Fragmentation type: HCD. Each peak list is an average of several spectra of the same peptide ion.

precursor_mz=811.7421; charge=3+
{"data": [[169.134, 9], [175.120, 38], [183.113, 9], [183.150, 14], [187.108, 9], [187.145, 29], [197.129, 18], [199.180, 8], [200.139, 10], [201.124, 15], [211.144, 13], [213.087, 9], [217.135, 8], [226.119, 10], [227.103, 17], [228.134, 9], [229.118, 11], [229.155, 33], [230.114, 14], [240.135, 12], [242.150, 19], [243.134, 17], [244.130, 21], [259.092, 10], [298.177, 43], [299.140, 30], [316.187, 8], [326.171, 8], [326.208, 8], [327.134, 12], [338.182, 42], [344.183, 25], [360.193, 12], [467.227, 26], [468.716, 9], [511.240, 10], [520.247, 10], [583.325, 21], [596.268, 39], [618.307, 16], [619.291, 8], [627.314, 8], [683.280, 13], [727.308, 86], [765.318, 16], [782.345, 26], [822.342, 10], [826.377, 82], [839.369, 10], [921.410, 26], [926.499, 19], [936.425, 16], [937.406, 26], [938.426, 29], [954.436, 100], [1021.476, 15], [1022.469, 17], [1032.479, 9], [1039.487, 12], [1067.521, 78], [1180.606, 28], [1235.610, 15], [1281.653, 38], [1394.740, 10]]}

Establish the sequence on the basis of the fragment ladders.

The 3+ precursor at m/z 811.7421 corresponds to a neutral mass of 2432.204 Da.

Reading the y ions from the C-terminus, with water plus a proton (19.018) as the start:
y1 175.120: +156.102 = R
y2 338.182: +163.062 = Y
y3 467.227: +129.045 = E
y4 596.268: +129.041 = E
y5 727.308: +131.040 = M
y6 826.377: +99.069 = V
y7 954.436: +128.059 = Q
y8 1067.521: +113.085 = L/I
y9 1180.606: +113.085 = L/I
y10 1281.653: +101.047 = T
y11 1394.740: +113.087 = L/I
From the last y ion to the whole peptide (MH+): 1038.47 = a gap of unknown composition

b ladder (N-terminus first), start = proton (1.007):
b2 327.134: +326.127 = tentatively Y + Y
b 683.280: +356.146 = a gap of unknown composition
b 782.345: +99.065 = V
b 839.369: +57.024 = G
b 1039.487: +200.118 = a gap, perhaps L/I + S, or T + V

Reading, N- to C-terminus: [326.127 Da][356.146 Da]VG[200.118 Da]LTLLQVMEEYR (unresolved stretches are given as masses). Read L as L or I.

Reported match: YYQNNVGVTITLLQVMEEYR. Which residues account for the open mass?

- YY: calculated 326.127, observed 326.127
- QNN: calculated 356.144, observed 356.146
- VT: calculated 200.116, observed 200.118
Total: 2432.205 Da calculated, 2432.204 Da from the precursor.

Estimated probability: 0.99
Peak identities:
175.120	y1
183.113	VT-H2O internal
200.139	QV-CO internal
201.124	VT internal
228.134	QV internal
242.150	LQ internal
259.092	EE internal
298.177	TIT-H2O internal
299.140	a2
316.187	TIT internal
327.134	b2
338.182	y2
467.227	y3
468.716	y7-H2O^2
596.268	y4
683.280	b5
727.308	y5
765.318	b6-NH3
782.345	b6
822.342	b7-NH3
826.377	y6
839.369	b7
921.410	b8-NH3
936.425	y7-H2O
937.406	y7-NH3
954.436	y7
1021.476	b9-H2O
1022.469	b9-NH3
1039.487	b9
1067.521	y8
1180.606	y9
1235.610	b11-H2O
1281.653	y10
1394.740	y11